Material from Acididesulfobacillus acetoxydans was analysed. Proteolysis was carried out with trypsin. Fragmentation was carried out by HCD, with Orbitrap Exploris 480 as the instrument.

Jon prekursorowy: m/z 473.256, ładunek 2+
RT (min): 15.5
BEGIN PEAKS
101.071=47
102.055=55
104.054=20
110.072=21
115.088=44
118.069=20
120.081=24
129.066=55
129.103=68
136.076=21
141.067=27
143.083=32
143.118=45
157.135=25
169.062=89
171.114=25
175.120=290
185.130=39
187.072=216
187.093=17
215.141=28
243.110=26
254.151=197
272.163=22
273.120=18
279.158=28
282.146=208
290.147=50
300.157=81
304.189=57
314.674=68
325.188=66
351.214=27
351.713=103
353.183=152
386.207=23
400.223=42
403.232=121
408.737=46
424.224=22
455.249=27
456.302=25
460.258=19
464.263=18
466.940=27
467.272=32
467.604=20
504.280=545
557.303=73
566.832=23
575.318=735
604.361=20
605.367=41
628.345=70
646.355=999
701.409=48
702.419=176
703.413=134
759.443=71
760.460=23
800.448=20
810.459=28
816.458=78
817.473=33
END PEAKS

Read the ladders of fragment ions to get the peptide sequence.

A precursor at m/z 473.256 with charge 2+ means a neutral mass of 944.497 Da.

y series, read from the C-terminus, beginning at water plus a proton (19.018):
y1 175.120: +156.102 = R
y2 290.147: +115.027 = D
y3 403.232: +113.085 = L/I
y4 504.280: +101.048 = T
y5 575.318: +71.038 = A
y6 646.355: +71.037 = A
y7 759.443: +113.088 = L/I
y8 816.458: +57.015 = G
Gap from the last y ion to MH+: 129.05 = E

Reading the b ions from the N-terminus, with a proton (1.007) as the start:
b ion 187.072: +186.065 = a gap consistent with W, or A + D, or E + G
b ion 300.157: +113.085 = L/I

Result: EGIAATLDR, 944.493 Da (calculated). Telling L from I takes more than these masses.

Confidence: 99%
Fragment assignments:
* 102.055 = a1
* 115.088 = int AA-CO
* 143.083 = int AA
* 143.118 = int GI-CO
* 157.135 = int IA-CO
* 169.062 = b2-H2O
* 171.114 = int GI
* 175.120 = y1
* 185.130 = int IA
* 187.072 = b2
* 215.141 = int TL
* 272.163 = a3
* 273.120 = y2-NH3
* 279.158 = y5-H2O 2+
* 282.146 = b3-H2O
* 290.147 = y2
* 300.157 = b3
* 314.674 = y6-H2O 2+
* 353.183 = b4-H2O
* 386.207 = y3-NH3
* 400.223 = y8-NH3 2+
* 403.232 = y3
* 408.737 = y8 2+
* 424.224 = b5-H2O
* 504.280 = y4
* 557.303 = y5-H2O
* 575.318 = y5
* 628.345 = y6-H2O
* 646.355 = y6
* 759.443 = y7
* 816.458 = y8